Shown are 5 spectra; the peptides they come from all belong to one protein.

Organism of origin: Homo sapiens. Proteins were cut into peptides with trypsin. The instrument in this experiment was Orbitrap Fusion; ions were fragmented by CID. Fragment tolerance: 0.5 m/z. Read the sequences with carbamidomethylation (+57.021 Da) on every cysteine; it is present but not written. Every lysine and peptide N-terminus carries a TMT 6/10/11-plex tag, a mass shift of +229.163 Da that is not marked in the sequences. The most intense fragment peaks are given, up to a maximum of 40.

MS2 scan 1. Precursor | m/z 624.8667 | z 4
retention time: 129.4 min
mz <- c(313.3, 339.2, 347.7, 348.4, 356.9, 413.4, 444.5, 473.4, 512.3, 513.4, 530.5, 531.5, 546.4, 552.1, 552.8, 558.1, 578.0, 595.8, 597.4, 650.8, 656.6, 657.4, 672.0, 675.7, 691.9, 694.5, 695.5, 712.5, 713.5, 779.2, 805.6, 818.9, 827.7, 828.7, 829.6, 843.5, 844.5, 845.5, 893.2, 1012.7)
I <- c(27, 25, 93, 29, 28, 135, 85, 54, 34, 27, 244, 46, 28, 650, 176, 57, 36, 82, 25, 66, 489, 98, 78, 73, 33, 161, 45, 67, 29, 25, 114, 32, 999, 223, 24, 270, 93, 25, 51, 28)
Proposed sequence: APNISMPDVDLNLKGPK [near certain, 99%]
Matched peaks: [(444.5, "y4^2"), (473.4, "y2"), (512.3, "b3"), (530.5, "y3"), (531.5, "y3 M+1"), (552.1, "y11^3"), (558.1, "y6^2"), (578.0, "b9^2"), (595.8, "y12^3"), (656.6, "y14-18^3 or b14^3"), (672.0, "y8^2"), (691.9, "b11^2"), (694.5, "b5-18"), (712.5, "b5"), (713.5, "b5 M+1"), (779.2, "y10^2"), (805.6, "b13^2"), (827.7, "y11^2"), (843.5, "b6"), (844.5, "b6 M+1"), (893.2, "y12^2"), (1012.7, "b15^2")]

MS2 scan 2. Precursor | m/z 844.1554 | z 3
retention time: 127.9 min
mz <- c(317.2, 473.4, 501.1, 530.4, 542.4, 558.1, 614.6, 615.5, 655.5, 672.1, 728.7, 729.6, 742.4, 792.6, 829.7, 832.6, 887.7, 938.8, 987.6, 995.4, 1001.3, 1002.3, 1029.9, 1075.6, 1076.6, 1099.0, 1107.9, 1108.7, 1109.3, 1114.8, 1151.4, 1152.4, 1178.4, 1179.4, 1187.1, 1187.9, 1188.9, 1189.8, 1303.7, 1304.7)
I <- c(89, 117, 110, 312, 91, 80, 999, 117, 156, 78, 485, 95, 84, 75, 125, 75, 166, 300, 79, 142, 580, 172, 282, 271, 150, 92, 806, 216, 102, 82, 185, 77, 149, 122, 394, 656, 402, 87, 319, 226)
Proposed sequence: SPQISMSDIDLNLKGPK [near certain, 99%]
Matched peaks: [(317.2, "b1"), (473.4, "y2"), (501.1, "y5^2"), (530.4, "y3"), (542.4, "b3"), (558.1, "y6^2"), (614.6, "y7^2"), (655.5, "b4"), (672.1, "y8^2"), (728.7, "y9^2"), (742.4, "b5"), (829.7, "y11^2"), (887.7, "y4"), (938.8, "y13^2"), (995.4, "y14^2"), (1001.3, "b14^2"), (1029.9, "b15^2"), (1075.6, "b8"), (1076.6, "b8 M+1"), (1107.9, "y16^2"), (1114.8, "y6"), (1303.7, "b10"), (1304.7, "b10 M+1")]

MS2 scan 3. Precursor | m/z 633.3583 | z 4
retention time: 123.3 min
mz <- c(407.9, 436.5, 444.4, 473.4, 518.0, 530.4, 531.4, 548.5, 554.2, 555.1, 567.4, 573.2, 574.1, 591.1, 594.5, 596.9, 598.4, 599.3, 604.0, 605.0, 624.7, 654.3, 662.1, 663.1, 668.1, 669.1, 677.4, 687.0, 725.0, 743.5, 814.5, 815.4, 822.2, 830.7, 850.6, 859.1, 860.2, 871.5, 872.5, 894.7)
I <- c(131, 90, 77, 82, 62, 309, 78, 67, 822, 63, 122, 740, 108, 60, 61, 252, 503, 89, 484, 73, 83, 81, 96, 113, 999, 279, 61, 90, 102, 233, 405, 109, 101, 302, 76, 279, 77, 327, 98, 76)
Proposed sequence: GDLDIAGPNLEGDFKGPK [near certain, 99%]
Matched peaks: [(444.4, "y4^2"), (473.4, "y2"), (518.0, "y5^2"), (530.4, "y3"), (531.4, "y3 M+1"), (554.2, "y11^3"), (573.2, "y12^3"), (596.9, "y13^3"), (598.4, "b10^2"), (604.0, "y7^2"), (663.1, "b11^2"), (725.0, "y9^2"), (743.5, "b5"), (814.5, "b6"), (815.4, "b6 M+1"), (830.7, "y11^2"), (859.1, "y12^2"), (871.5, "b7"), (872.5, "b7 M+1"), (894.7, "y13^2")]

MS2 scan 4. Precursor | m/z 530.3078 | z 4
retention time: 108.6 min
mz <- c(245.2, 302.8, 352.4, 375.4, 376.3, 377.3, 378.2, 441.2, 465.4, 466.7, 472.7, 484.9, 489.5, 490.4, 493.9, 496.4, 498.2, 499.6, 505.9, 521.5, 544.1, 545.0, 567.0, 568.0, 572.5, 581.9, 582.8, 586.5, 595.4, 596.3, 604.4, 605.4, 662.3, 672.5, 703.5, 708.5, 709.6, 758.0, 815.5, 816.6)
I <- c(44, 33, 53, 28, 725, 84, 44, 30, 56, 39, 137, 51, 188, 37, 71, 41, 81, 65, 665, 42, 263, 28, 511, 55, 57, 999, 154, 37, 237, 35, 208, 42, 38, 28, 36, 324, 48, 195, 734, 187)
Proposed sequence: MEGDLKGPEVDIK [near certain, 99%]
Matched peaks: [(245.2, "y2^2"), (302.8, "y3^2"), (352.4, "y4^2"), (376.3, "y1"), (377.3, "y1 M+1"), (465.4, "y6^2"), (489.5, "y2"), (493.9, "y7^2"), (567.0, "b6^2"), (595.4, "b7^2"), (604.4, "y3"), (605.4, "y3 M+1"), (662.3, "b4"), (672.5, "y8^2"), (703.5, "y4"), (708.5, "b9^2"), (758.0, "b10^2")]

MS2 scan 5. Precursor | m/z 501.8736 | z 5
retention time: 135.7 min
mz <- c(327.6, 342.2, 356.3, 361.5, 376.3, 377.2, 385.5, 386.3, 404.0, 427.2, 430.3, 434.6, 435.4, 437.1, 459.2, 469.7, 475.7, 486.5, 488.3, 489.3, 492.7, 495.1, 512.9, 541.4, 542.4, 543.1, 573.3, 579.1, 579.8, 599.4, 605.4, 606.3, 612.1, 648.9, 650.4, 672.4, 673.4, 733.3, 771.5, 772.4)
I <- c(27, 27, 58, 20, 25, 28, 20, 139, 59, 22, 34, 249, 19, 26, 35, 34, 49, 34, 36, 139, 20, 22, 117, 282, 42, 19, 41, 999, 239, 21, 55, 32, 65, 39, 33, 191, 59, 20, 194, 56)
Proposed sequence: VDIDVPDVDVQGPDWHLK [near certain, 99%]
Matched peaks: [(376.3, "y1"), (386.3, "b5^2"), (489.3, "y2"), (512.9, "y6^2"), (541.4, "y7^2"), (579.1, "y13^3"), (672.4, "b4"), (673.4, "b4 M+1"), (771.5, "b5"), (772.4, "b5 M+1")]

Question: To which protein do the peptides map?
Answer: Neuroblast differentiation-associated protein AHNAK (AHNAK, Q09666).